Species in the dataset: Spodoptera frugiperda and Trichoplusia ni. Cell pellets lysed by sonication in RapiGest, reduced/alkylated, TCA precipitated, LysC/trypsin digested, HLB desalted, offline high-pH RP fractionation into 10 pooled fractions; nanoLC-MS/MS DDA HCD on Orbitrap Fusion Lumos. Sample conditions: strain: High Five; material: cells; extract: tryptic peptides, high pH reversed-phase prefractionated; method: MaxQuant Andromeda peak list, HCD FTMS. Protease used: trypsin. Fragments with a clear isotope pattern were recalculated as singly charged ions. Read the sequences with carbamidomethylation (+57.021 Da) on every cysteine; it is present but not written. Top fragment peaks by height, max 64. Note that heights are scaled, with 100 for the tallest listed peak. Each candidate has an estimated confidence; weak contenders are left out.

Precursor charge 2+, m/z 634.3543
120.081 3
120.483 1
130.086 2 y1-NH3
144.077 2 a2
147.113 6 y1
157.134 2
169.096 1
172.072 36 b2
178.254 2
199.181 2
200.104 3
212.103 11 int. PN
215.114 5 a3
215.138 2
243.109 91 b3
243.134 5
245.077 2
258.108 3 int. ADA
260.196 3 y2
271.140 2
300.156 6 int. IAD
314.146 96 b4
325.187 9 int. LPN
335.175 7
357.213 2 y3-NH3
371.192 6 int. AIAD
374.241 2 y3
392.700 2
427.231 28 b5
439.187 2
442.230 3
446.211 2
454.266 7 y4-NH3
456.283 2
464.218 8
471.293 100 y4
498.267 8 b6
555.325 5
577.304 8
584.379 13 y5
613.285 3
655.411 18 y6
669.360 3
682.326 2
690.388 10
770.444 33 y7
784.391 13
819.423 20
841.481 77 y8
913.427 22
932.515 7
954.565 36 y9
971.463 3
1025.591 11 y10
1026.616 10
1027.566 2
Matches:
1) (carb)-GAAAIADALPNLK - probable
Chemical formula: C55H94N16O18; Calculated monoisotopic mass: 1266.6932 Da; Share of listed intensity explained: 80%; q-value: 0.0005; Order not fixed by the main ion series: G1-A2